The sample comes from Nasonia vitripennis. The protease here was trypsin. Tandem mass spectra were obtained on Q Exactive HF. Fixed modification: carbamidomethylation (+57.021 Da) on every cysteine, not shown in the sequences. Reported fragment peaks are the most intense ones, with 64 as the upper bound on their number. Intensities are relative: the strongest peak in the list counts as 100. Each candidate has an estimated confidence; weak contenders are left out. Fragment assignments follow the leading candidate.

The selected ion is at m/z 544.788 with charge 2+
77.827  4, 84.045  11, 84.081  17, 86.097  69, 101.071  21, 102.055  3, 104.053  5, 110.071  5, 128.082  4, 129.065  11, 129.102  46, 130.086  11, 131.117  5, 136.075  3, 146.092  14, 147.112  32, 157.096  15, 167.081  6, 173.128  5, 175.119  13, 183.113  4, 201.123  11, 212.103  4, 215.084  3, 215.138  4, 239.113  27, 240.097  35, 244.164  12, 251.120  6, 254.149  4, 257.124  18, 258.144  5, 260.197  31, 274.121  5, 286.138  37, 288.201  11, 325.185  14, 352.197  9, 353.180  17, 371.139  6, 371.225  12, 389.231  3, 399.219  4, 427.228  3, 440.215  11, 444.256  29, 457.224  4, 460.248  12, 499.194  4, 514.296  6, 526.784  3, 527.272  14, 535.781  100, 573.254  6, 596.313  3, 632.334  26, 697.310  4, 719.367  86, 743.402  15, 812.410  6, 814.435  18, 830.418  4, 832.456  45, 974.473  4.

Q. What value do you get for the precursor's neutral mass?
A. The calculation (m/z − 1.00728) × 2 returns 1087.561 Da.

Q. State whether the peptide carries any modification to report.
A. Nope.

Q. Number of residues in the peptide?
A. Length: 10 residues.

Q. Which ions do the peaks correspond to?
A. {"y1": 175.119, "y4": 444.256, "y6": 632.334, "y7": 719.367, "y8": 832.456, "b2": 257.124, "y4-NH3": 427.228, "y8-H2O": 814.435, "b2-H2O": 239.113, "b2-NH3": 240.097, "b3-H2O": 352.197, "b3-NH3": 353.180, "b4-NH3": 440.215, "a1": 101.071, "prec-H2O(2+)": 535.781, "int IS-CO": 173.128, "int IS-H2O": 183.113, "int IS": 201.123, "int STP": 286.138, "Imm-Q-NH3": 84.045, "Imm-L/I": 86.097}

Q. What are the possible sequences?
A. QQISSTPATR (prob. 99%)

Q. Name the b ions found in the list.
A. b2.

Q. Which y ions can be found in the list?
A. y1, y4, y6, y7 and y8.